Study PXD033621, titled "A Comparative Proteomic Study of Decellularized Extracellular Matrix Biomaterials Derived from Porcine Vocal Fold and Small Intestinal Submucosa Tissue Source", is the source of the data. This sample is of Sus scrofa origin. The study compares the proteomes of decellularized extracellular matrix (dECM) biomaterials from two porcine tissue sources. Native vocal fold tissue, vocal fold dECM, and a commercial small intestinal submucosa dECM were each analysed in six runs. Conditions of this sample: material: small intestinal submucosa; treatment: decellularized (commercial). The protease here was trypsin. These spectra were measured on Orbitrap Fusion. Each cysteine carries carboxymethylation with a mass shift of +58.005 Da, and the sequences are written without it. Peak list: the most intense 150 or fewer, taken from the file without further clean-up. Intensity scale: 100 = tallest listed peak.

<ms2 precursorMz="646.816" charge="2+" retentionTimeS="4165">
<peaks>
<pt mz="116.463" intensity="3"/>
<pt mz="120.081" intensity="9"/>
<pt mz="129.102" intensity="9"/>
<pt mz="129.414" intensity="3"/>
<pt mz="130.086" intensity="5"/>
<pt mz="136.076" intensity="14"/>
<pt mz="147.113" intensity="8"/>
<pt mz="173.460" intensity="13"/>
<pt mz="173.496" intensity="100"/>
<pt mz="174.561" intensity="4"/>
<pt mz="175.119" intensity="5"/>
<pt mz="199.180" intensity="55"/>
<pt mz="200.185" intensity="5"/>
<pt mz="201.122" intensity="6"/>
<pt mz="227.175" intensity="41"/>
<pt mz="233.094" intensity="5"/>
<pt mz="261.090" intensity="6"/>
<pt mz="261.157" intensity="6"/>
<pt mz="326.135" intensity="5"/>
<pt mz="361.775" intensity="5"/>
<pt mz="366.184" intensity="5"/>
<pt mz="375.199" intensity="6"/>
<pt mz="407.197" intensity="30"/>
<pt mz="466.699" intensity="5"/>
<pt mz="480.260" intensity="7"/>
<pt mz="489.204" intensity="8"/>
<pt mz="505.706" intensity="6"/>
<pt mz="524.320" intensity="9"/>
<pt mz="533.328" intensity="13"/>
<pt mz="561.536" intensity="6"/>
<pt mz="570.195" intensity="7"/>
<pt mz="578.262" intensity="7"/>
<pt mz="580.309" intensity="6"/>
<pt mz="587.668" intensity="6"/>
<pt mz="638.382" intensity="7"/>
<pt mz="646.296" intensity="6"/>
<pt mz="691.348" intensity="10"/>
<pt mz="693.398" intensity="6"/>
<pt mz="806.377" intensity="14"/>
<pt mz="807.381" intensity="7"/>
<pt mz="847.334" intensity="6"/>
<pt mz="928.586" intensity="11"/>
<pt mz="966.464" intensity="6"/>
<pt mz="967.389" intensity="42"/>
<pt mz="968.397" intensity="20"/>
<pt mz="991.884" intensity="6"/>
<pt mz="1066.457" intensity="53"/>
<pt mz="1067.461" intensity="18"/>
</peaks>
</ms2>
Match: LLVCDLGNP[Oxidation]M[Oxidation]K (highly likely)
Chemical formula: C54H93N13O19S2
Calculated monoisotopic mass: 1291.6152 Da
Matched intensity: 54%
Neutral mass: 1291.617 Da
Residues whose order the peaks leave open: G7-N8, P9-M10
Fragment ions: a2 199.18, y9 1066.46, y8 967.39, b2 227.18, y3 407.20, y8 13C 968.40, y9 13C 1067.46, y7 806.38, y6 691.35, y1-H2O 129.10, LVCD internal 489.20, y1 147.11, y7 13C 807.38, y5 578.26, VC internal 261.09, VC-CO internal 233.09, y1-NH3 130.09, a2 13C 200.19